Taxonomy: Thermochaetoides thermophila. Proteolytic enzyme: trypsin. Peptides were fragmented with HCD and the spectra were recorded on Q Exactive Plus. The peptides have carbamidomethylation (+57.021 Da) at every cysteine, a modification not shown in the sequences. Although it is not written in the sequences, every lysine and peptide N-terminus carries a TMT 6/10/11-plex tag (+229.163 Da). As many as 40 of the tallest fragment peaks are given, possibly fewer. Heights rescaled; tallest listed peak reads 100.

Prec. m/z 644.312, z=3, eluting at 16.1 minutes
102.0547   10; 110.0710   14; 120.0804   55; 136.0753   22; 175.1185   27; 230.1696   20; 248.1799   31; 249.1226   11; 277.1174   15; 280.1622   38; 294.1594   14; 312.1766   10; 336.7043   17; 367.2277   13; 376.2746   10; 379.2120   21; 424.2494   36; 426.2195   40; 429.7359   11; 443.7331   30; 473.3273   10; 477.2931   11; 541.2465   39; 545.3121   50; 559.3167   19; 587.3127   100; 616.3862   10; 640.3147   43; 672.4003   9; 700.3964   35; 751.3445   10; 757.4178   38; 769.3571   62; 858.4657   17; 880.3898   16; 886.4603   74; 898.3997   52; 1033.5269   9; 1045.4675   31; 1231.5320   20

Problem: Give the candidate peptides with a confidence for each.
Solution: HGYIGEFEEVDNHR
Conf.: 0.99

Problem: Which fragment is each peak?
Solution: 102.05 -> E immonium, 110.07 -> H immonium, 120.08 -> F immonium, 136.08 -> Y immonium, 175.12 -> y1, 230.17 -> whole tag, 249.12 -> int(EF-CO), 277.12 -> int(EF), 294.16 -> b3(2+), 312.18 -> y2, 367.23 -> b1, 379.21 -> b5(2+), 424.25 -> b2, 426.22 -> y3, 443.73 -> b6(2+), 541.25 -> y4, 559.32 -> a3, 587.31 -> b3, 640.31 -> y5, 672.40 -> a4, 700.40 -> b4, 751.34 -> y6-H2O, 757.42 -> b5, 769.36 -> y6, 858.47 -> a6, 880.39 -> y7-H2O, 886.46 -> b6, 898.40 -> y7, 1033.53 -> b7, 1045.47 -> y8, 1231.53 -> y10

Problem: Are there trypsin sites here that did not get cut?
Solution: It has none.